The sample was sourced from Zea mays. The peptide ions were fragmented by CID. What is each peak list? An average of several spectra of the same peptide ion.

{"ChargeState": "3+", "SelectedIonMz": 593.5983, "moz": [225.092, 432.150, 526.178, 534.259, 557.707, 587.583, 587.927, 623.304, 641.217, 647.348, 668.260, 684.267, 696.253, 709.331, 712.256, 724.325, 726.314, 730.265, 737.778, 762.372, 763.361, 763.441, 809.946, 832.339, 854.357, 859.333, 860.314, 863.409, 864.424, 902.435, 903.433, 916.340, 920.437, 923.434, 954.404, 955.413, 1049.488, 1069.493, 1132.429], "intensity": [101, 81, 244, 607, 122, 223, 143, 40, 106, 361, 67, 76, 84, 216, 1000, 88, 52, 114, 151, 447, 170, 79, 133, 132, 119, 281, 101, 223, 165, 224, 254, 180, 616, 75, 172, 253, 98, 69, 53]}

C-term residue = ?
Arginine, R.

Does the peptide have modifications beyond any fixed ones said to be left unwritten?
No, there is none to report.

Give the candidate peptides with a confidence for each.
SHADDWFGTDIMDIR
Probability: 0.99

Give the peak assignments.
534.259 y4, 647.348 y5, 762.372 y6, 863.409 y7, 920.437 y8, 225.092 b2, 526.178 b5, 712.256 b6, 859.333 b7, 916.340 b8, 1132.429 b10, 902.435 y8-18, 903.433 y8-17, 1049.488 y9-18, 557.707 b10-18^2, 684.267 a6, 587.583 precursor-18^3, 587.927 precursor-17^3, 864.424 y7 13C

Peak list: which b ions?
b2, b5, b6, b7, b8 and b10.

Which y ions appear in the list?
y4, y5, y6, y7 and y8.